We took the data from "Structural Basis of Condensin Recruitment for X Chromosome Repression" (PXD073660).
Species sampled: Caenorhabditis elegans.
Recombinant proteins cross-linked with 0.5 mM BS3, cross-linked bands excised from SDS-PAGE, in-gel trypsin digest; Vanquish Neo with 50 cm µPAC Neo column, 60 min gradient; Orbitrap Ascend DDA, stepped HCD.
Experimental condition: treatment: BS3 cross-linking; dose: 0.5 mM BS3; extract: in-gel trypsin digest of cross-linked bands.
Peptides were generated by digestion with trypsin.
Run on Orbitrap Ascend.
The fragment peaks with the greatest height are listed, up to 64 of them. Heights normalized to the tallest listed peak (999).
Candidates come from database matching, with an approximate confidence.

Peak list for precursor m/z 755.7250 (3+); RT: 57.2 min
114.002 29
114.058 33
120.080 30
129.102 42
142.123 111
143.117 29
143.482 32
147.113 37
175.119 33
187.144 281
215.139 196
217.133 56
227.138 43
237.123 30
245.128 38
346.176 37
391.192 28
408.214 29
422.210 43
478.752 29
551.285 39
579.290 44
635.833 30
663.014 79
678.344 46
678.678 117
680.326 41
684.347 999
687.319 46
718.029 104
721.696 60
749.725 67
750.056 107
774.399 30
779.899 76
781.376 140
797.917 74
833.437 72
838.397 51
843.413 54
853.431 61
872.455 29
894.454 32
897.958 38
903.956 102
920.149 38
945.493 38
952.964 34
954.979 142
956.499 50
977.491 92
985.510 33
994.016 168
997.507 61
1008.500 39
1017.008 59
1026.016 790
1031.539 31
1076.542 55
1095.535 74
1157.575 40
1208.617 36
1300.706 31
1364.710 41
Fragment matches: 684.347 y17+++, 1026.016 y17++, 187.144 a2+, 215.139 b2+, 994.016 y17-CH4SO++, 781.376 y6+, 750.056 p-NH3+++, 718.029 y18+++, 903.956 y15++, 977.491 y16++, 779.899 y13++, 1095.535 y9+, 749.725 p-H2O+++, 853.431 y14++, 1017.008 y17-H2O++, 217.133 internal PF-CO, 1076.542 y18++, 129.102 y1-H2O+, 680.326 y5+, 1364.710 y12+, 551.285 y4+, 1008.500 y8+, 945.493 y16-CH4SO++, 245.128 internal PF, 346.176 internal TPF, 147.113 y1+, 1208.617 y10+, 894.454 y7+, 1031.539 y9-CH4SO+, 1300.706 y12-CH4SO+, 120.080 immonium F, 391.192 y6++
Putative peptide: ITPFTFH[Carbamidomethyl]GVISNITEM[Oxidation]KEK, likely
Measured neutral mass: 2264.153 Da